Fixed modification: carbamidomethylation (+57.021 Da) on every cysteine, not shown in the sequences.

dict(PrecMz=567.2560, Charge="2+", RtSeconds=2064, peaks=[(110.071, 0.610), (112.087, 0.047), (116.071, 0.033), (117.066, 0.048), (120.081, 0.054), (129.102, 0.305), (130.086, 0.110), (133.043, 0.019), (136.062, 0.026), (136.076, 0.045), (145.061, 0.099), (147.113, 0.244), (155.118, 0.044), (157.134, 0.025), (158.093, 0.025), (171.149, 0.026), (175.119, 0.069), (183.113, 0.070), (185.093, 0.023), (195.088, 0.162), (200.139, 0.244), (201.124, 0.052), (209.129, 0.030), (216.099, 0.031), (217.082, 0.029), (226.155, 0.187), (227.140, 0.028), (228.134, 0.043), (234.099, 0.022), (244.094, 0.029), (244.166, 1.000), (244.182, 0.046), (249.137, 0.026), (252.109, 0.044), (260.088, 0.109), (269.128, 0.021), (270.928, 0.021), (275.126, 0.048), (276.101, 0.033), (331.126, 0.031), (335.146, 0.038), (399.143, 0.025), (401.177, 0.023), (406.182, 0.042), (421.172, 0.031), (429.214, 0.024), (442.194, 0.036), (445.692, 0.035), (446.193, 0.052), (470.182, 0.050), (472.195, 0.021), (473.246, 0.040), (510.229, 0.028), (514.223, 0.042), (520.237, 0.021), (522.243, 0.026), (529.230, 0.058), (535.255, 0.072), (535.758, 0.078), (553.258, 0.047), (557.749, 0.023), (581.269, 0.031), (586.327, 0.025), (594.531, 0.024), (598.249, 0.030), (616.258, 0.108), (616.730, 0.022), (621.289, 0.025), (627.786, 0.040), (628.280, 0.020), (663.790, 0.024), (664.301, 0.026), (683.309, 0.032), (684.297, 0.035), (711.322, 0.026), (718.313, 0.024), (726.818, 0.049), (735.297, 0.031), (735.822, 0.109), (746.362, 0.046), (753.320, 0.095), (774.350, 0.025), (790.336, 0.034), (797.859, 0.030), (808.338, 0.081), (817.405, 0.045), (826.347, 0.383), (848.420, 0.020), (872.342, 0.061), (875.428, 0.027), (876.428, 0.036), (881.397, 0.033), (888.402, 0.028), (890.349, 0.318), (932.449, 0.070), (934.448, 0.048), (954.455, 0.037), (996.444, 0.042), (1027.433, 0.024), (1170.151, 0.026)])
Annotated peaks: y1 (147.113); y2 (244.166); y10 (996.444); b2 (195.088); b3 (252.109); b4 (399.143); b5 (470.182); b9 (890.349); y1-18 (129.102); y1-17 (130.086); y2-18 (226.155); y2-17 (227.140); y9-64 (875.428); y10-64 (932.449); b3-18 (234.099); b4-64 (335.146); b5-64 (406.182); b8-64 (711.322); b9-64 (826.347); b9-18 (872.342); prec-64(2+) (535.255); int GM[Oxidation]A (276.101); int FGTD (421.172); imm. H (110.071); imm. F (120.081); prec-64(2+) iso1 (535.758)
Peptide: HGGM[Oxidation]AFGTDPK
Match confidence: 0.99
Monoisotopic mass: 1132.4971 Da
Precursor mass error: +0.3 ppm
Matched intensity: 57%
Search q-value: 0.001
Protein match: Dihydroorotate dehydrogenase (pyrD, A0A857DIQ3)
Protein's organism: Dehalobacter restrictus
Observed mass: 1132.497 Da
Order not fixed by the main ion series: F6-D9

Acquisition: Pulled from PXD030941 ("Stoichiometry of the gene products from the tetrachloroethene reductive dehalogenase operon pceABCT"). Species sampled: Dehalobacter restrictus. Peptides were produced with trypsin as the protease. Acquired on Orbitrap Exploris 480 with HCD.